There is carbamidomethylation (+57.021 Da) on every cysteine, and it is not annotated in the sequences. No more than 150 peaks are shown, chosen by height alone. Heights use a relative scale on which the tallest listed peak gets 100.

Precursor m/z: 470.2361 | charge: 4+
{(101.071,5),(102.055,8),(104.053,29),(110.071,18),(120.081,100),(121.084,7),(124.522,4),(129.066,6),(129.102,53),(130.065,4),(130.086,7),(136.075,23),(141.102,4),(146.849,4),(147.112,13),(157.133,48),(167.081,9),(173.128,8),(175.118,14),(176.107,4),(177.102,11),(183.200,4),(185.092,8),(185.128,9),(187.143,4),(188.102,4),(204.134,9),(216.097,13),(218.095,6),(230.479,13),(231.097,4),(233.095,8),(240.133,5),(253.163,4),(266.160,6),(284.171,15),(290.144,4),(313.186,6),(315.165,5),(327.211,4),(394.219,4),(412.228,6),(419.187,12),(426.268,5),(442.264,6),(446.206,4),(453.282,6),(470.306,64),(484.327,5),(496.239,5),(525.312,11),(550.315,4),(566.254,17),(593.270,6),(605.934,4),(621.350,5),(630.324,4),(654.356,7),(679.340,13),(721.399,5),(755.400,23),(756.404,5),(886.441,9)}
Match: AIKEMGFTNMTEIQHK
Estimated probability: 99%
Competing matches: nothing close
Modifications: none; Calculated monoisotopic mass: 1876.9175 Da; Precursor mass error: -1.2 ppm; Share of listed intensity explained: 58%; Cleavages seen: 10 of 15; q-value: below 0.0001
Fragment matches:
  120.081 imm(F)
  129.102 y1-H2O
  157.133 a2
  104.053 imm(M)
  755.400 y6
  110.071 imm(H)
  284.171 y2
  216.097 int TN
  147.112 y1
  525.312 y4
  886.441 y7
  185.128 b2
  233.095 int MT
  102.055 imm(E)
  130.086 y1-NH3
  654.356 y5
  121.084 imm(F) M+1
  412.228 y3
  442.264 b4
  266.160 y2-H2O
  101.071 imm(Q)
  756.404 y6 M+1
  394.219 y3-H2O
  231.097 int TE
  446.206 int KEMG
  630.324 b6
  188.102 int TN-CO

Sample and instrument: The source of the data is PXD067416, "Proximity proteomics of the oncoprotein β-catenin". Species of origin: Homo sapiens. The sample: strain: HEK293T; material: cells, streptavidin pull-down of biotinylated proteins; treatment: biotin; dose: 500 µM biotin; time: 3 h biotin labelling; medium: DMEM with 10% fetal bovine serum. enzyme=trypsin. Fragmentation by HCD; spectra measured on LTQ Orbitrap Velos.